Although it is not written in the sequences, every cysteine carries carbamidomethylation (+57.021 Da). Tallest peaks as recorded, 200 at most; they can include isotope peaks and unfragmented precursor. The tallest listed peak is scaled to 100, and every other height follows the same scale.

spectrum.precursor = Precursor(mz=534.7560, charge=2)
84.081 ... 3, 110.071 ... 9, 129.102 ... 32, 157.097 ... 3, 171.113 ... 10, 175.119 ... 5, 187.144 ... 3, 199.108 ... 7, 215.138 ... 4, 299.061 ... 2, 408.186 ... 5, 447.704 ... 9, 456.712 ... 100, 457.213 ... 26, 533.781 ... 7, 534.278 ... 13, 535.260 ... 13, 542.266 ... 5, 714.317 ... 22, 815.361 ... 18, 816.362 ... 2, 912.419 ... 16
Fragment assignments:
110.07,Imm-H
129.10,a2
157.10,b2
171.11,internal PT-CO
175.12,y1
199.11,internal PT
408.19,y7^2
447.70,b9^2
456.71,y8^2
457.21,y8^2+i
542.27,y4
714.32,y6
815.36,y7
816.36,y7+i
912.42,y8
Rank 1: GVPTGDTHER
Confidence: 0.99
Formula: C43H69N15O17
Calculated mass: 1067.4996 Da
Share of listed intensity explained: 86%
Cleavages seen: 5 of 9
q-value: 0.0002
Organism: Pseudomonas putida

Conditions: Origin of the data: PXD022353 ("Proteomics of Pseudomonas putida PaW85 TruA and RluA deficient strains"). The sample was taken from Pseudomonas putida KT2440. Recorded for this sample: strain: PaW85 (KT2440 isogenic); material: whole cells; genotype: truA deletion; medium: M9 glucose + casamino acids; time: mid-log phase. Protease: trypsin. Data were collected on LTQ Orbitrap XL.